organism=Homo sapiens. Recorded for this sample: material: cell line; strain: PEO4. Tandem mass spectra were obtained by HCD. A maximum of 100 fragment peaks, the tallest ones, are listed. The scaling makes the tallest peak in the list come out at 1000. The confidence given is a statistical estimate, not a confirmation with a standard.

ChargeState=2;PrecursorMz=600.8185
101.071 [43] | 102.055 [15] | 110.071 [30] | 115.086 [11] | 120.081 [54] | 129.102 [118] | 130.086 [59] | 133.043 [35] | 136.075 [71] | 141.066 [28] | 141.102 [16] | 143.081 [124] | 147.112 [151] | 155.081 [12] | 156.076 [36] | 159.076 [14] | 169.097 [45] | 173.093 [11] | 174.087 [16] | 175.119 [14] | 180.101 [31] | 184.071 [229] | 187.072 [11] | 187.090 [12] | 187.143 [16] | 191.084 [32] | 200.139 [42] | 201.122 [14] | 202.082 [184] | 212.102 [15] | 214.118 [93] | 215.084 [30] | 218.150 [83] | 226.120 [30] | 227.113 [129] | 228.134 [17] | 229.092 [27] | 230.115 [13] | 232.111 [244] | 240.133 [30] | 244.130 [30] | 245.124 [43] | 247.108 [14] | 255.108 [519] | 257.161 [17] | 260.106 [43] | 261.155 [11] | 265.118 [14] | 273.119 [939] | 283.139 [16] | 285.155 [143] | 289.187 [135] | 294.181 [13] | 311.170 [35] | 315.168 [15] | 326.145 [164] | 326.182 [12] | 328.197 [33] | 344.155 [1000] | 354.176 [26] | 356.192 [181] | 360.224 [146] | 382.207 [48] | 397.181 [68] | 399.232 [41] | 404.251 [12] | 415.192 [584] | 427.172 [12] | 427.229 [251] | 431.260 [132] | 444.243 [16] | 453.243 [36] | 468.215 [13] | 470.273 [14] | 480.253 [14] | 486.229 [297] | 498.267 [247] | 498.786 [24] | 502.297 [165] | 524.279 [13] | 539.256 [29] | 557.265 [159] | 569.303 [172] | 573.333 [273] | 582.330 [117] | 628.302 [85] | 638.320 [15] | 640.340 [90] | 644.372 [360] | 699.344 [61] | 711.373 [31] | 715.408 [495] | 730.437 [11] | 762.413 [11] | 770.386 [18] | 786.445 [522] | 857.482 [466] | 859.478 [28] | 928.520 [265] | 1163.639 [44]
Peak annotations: 147.112: y1 | 218.150: y2 | 289.187: y3 | 360.224: y4 | 431.260: y5 | 502.297: y6 | 573.333: y7 | 644.372: y8 | 715.408: y9 | 786.445: y10 | 857.482: y11 | 928.520: y12 | 202.082: b2 | 273.119: b3 | 344.155: b4 | 415.192: b5 | 486.229: b6 | 557.265: b7 | 628.302: b8 | 699.344: b9 | 129.102: y1-H2O | 130.086: y1-NH3 | 200.139: y2-H2O | 201.122: y2-NH3 | 184.071: b2-H2O | 255.108: b3-H2O | 326.145: b4-H2O | 397.181: b5-H2O | 468.215: b6-H2O | 539.256: b7-H2O | 174.087: a2 | 245.124: a3 | 115.086: int AA-CO | 143.081: int AA | 155.081: int TA-H2O | 173.093: int TA | 214.118: int AAA | 226.120: int TAA-H2O | 244.130: int TAA | 285.155: int AAAA | 315.168: int TAAA
Proposed peptide: (+43.01)-GTAAAAAAAAAAAAK (confident)
PTMs: carbamylation on the N-terminus
Molecular formula: C49H85N17O18
Monoisotopic mass: 1199.6258 Da
Precursor error: -2.8 ppm
Matched intensity: 75%
Precursor neutral mass: 1199.622 Da